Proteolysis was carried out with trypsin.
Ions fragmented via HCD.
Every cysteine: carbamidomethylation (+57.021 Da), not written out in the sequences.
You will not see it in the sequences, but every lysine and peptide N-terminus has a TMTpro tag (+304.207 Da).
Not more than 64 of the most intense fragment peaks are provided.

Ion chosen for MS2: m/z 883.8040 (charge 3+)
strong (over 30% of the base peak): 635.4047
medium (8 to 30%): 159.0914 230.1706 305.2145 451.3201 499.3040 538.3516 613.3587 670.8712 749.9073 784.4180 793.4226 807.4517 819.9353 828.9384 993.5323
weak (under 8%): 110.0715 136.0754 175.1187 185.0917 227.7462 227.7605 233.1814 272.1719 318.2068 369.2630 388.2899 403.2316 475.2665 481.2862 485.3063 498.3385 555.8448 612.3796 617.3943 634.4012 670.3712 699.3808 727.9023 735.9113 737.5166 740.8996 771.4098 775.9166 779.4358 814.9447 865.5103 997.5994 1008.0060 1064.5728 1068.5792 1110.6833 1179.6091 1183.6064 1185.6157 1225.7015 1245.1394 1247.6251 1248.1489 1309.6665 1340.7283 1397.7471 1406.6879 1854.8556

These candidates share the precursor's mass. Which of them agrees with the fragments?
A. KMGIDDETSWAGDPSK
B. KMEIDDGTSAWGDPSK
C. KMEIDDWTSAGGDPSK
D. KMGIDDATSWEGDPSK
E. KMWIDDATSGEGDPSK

B. For the b and y ions, the match counts are 13 for A, 24 for B, 17 for C, 9 for D and 12 for E.

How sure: confident
Interpreted peaks: immonium W at 159.09, int(PS) at 185.09, tag ion at 305.21, y3^2 at 318.21, b1^2 at 369.26, y1 at 451.32, b3^2 at 499.30, y2 at 538.35, b4^2 at 555.84, b5^2 at 613.36, y3-18 at 617.39, y3 at 635.40, b6^2 at 670.87, b7^2 at 699.38, b1 at 737.52, b8-18^2 at 740.90, b8^2 at 749.91, b9-18^2 at 784.42, b9^2 at 793.42, y5 at 807.45, b10-18^2 at 819.94, b10^2 at 828.94, y6 at 993.53, b3 at 997.60, b13^2 at 1008.01, y7 at 1064.57, b4 at 1110.68, b5 at 1225.70, y10 at 1309.67, b6 at 1340.73, b7 at 1397.75, y11-18 at 1406.69